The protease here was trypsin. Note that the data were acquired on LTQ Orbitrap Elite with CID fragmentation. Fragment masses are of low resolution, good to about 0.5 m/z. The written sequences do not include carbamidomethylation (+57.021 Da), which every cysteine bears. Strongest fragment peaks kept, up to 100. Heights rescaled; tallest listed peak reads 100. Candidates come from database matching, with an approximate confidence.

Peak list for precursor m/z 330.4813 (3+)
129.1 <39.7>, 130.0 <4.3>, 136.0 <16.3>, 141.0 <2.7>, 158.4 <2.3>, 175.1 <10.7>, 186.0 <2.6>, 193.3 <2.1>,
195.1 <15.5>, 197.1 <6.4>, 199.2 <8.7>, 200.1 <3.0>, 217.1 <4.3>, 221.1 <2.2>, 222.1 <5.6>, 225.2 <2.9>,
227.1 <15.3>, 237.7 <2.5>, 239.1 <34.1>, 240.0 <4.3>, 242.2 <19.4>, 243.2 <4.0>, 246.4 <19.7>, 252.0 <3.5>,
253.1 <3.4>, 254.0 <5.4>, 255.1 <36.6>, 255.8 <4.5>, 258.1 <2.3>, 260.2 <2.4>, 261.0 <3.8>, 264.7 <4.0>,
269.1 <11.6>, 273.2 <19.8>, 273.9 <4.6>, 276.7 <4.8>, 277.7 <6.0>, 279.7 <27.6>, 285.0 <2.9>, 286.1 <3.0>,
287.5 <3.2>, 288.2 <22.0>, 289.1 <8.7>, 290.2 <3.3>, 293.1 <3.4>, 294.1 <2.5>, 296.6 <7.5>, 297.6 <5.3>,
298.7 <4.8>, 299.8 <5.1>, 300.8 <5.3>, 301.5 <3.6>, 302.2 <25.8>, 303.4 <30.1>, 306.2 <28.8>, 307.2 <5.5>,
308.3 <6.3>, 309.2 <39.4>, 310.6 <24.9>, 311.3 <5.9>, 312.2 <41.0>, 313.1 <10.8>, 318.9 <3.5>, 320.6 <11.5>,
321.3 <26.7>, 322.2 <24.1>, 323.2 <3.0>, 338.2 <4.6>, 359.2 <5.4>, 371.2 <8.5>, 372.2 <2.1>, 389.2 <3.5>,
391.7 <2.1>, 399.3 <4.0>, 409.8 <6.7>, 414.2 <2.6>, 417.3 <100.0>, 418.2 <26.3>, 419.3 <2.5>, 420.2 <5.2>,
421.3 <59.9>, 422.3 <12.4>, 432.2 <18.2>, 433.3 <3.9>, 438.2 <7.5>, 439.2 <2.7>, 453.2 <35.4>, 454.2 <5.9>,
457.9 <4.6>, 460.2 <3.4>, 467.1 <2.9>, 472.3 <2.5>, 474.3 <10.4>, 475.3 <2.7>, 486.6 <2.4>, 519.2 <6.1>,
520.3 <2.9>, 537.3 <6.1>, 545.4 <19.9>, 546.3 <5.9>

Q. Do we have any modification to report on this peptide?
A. Yes. To report: oxidation on M6.

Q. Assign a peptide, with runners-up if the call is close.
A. GNHEVM[Oxidation]MR
Posterior probability: 0.90
Not ruled out: GNHEVMM[Oxidation]R (0.05)

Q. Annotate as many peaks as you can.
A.
309.2  b3
453.2  y3
306.2  y2
288.2  y2-H2O
227.1  y3^2+
269.1  b5^2+
175.1  y1
438.2  b4
537.3  b5
454.2  y3 isotope
439.2  b4 isotope